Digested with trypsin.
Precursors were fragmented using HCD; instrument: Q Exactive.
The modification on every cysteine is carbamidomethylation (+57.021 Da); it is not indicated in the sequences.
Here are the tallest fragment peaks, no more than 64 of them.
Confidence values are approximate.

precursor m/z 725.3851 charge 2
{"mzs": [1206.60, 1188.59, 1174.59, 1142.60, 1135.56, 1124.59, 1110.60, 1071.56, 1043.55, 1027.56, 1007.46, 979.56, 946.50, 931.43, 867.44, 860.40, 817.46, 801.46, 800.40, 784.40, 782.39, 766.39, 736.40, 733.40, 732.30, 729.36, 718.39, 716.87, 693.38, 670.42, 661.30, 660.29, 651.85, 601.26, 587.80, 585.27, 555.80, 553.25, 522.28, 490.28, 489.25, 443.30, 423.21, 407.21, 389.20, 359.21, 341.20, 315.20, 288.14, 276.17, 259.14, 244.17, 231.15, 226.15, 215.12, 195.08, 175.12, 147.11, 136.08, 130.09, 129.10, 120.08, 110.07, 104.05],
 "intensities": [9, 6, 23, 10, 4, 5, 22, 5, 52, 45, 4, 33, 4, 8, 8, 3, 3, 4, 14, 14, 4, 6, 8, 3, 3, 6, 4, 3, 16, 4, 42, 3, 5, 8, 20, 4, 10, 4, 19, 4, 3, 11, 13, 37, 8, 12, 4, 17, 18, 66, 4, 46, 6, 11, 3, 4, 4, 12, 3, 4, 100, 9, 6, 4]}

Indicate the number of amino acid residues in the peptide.
Number of residues: 12.

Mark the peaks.
104.05: imm(M), 120.08: imm(F), 129.10: y1-H2O, 130.09: y1-NH3, 147.11: y1, 226.15: y2-H2O, 244.17: y2, 259.14: b2-NH3, 276.17: b2, 315.20: y3, 389.20: b3-H2O, 407.21: b3, 443.30: y4, 490.28: y9-CH4SO++, 522.28: y9++, 555.80: y10-CH4SO++, 587.80: y10++, 601.26: internal-PEM(ox)NI, 651.85: y11++, 670.42: y6, 693.38: precursor-CH4SO++, 716.87: precursor-NH3++, 729.36: internal-PEM(ox)NIK, 817.46: y7, 946.50: y8, 979.56: y9-CH4SO, 1007.46: b8, 1043.55: y9, 1071.56: b9-CH4SO, 1110.60: y10-CH4SO, 1135.56: b9, 1142.60: b10-CH4SO, 1174.59: y10, 1188.59: b10-H2O, 1206.60: b10

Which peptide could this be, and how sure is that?
  FKMPEM(ox)NIKAPK (confident, 99%)